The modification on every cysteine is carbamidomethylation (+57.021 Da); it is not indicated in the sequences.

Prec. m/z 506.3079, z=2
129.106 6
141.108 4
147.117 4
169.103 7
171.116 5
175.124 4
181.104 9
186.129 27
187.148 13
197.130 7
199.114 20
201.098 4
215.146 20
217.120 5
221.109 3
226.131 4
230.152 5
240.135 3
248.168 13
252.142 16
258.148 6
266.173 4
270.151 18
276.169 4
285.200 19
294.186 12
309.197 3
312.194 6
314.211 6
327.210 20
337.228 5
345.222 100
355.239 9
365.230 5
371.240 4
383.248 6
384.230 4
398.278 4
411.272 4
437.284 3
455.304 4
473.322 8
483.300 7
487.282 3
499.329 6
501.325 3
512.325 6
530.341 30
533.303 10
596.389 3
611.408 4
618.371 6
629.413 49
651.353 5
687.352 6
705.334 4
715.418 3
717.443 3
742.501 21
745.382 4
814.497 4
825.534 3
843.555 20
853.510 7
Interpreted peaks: y1-H2O at 129.106, a2 at 141.108, y1 at 147.117, b2 at 169.103, internal-PT-CO at 171.116, internal-PT-H2O at 181.104, internal-GK at 186.129, internal-TI-CO at 187.148, internal-TI-H2O at 197.130, internal-PT at 199.114, internal-TI at 215.146, y2-H2O at 230.152, y2 at 248.168, b3-H2O at 252.142, b3 at 270.151, internal-VGK at 285.200, internal-TIV at 314.211, y3-H2O at 327.210, y3 at 345.222, a4 at 355.239, b4-H2O at 365.230, internal-TIVG at 371.240, b4 at 383.248, internal-GKPT at 384.230, internal-PTIV at 411.272, y4-H2O at 455.304, y4 at 473.322, y5-H2O at 512.325, y5 at 530.341, internal-PTIVGK at 596.389, y6-H2O at 611.408, y6 at 629.413, y7 at 742.501, y8-H2O at 825.534, y8 at 843.555
Peptide candidates:
- APTIVGKPTK (0.99)
Elemental formula: C46H82N12O13
Matched intensity: 78%
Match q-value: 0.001
Taxon: Sparus aurata
Measured neutral mass: 1010.601 Da
Stretches of unproven order: A1-P2

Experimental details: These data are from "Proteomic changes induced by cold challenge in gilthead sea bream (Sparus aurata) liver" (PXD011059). Organism: Sparus aurata. The sample: material: liver (pool of three fish); time: t2 (end of 4-week cold maintenance at 11 °C); medium: experimental feed formulation; setting: recirculating aquaculture system tanks; extract: urea/thiourea/CHAPS protein extract, filter-aided tryptic digest. Protein digestion was performed with trypsin. Tandem mass spectra were obtained on Q-Tof Ultima.